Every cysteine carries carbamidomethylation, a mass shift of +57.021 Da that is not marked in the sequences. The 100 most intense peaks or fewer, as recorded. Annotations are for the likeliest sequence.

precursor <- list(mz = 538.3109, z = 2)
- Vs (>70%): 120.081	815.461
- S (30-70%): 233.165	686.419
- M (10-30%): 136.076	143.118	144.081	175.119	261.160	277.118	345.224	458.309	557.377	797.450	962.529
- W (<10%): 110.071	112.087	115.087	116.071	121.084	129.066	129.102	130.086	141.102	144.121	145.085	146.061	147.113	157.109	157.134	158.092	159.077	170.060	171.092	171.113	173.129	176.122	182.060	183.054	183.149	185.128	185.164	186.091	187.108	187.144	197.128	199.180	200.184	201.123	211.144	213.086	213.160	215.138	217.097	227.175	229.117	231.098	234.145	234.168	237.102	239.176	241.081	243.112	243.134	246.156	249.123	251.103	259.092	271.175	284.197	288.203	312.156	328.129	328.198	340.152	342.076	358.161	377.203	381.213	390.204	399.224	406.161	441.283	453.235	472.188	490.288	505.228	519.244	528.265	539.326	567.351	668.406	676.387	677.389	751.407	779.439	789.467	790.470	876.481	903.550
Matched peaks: {"175.119": "y1", "288.203": "y2", "345.224": "y3", "458.309": "y4", "557.377": "y5", "686.419": "y6", "815.461": "y7", "962.529": "y8", "261.160": "b2", "390.204": "b3", "519.244": "b4", "157.109": "y1-H2O", "158.092": "y1-NH3", "271.175": "y2-NH3", "328.198": "y3-NH3", "441.283": "y4-NH3", "668.406": "y6-H2O", "797.450": "y7-H2O", "233.165": "a2", "143.118": "int LG-CO", "171.113": "int LG", "185.164": "int VL-CO", "201.123": "int EV-CO", "213.160": "int VL", "229.117": "int EV", "231.098": "int EE-CO", "241.081": "int EE-H2O", "249.123": "int FE-CO", "259.092": "int EE", "277.118": "int FE", "284.197": "int LGI", "340.152": "int EEV-H2O", "358.161": "int EEV", "399.224": "int EVLG", "406.161": "int FEE", "505.228": "int FEEV", "112.087": "immonium R-NH3", "120.081": "immonium F", "121.084": "immonium F 13C", "144.121": "int LG-CO 13C", "176.122": "y1 13C", "234.168": "a2 13C"}
Rank 1: LFEEVLGIR
How sure: firm
PTMs: none | Chemical formula: C50H82N12O14 | Theoretical neutral mass: 1074.6073 Da | Precursor mass error: -0.1 ppm | Intensity explained: 77% | Bond coverage: 8 of 8 | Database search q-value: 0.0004 | Stretches of unproven order: none

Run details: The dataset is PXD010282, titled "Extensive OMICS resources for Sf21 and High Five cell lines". The study covers Spodoptera frugiperda and Trichoplusia ni. Sample details: strain: Sf21; material: cells; extract: tryptic peptides, high pH reversed-phase prefractionated; method: MaxQuant Andromeda peak list, HCD FTMS. Protease for the digest: trypsin. Peaks come from MaxQuant's processed lists, in which most multiply charged fragments are given as 1+.